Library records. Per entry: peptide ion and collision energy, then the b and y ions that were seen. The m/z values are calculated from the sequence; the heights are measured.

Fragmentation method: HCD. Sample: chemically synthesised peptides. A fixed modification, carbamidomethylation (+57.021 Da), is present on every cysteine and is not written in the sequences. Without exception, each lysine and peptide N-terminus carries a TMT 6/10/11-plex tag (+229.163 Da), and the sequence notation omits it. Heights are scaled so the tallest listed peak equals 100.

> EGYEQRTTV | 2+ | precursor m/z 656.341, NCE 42
118.086	7	y1
219.134	26	y2
320.182	2	y3
359.213	50	b1
416.234	49	b2
476.283	10	y4
496.754	34	b6 2+
547.277	7	b7 2+
579.298	100	b3
597.801	13	b8 2+
604.341	60	y5
708.340	100	b4
733.384	5	y6
836.399	32	b5
896.447	5	y7
953.469	35	y8

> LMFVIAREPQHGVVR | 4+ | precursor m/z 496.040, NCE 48
175.119	47	y1
274.187	8	y2
284.172	8	y5 2+
343.254	100	b1
373.256	7	y3
396.727	2	y7 2+
421.242	2	y11 3+
430.277	45	y4
474.295	74	b2
530.831	9	b7 2+
567.336	13	y5
574.818	4	y10 2+
595.352	5	b8 2+
621.363	33	b3
631.360	6	y11 2+
643.878	2	b9 2+
680.894	1	y12 2+
695.395	6	y6
707.908	3	b10 2+
720.432	12	b4
792.448	10	y7
833.516	3	b5
904.553	2	b6
921.490	2	y8

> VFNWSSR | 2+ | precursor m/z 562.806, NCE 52
175.119	91	y1
262.151	19	y2
329.239	100	b1
349.183	14	y3
476.307	46	b2
535.262	6	y4
590.350	38	b3
649.305	3	y5
776.429	1	b4
796.374	3	y6

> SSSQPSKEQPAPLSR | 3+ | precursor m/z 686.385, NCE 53
175.119	100	y1
262.151	24	y2
317.202	63	b1
375.235	7	y3
404.234	59	b2
472.288	37	y4
491.266	59	b3
543.325	8	y5
580.837	7	b7 2+
619.325	58	b4
640.378	29	y6
645.359	14	b8 2+
671.388	16	y10 2+
709.388	6	b9 2+
716.378	4	b5
768.436	8	y7
803.410	8	b6
897.479	4	y8
898.501	2	b13 2+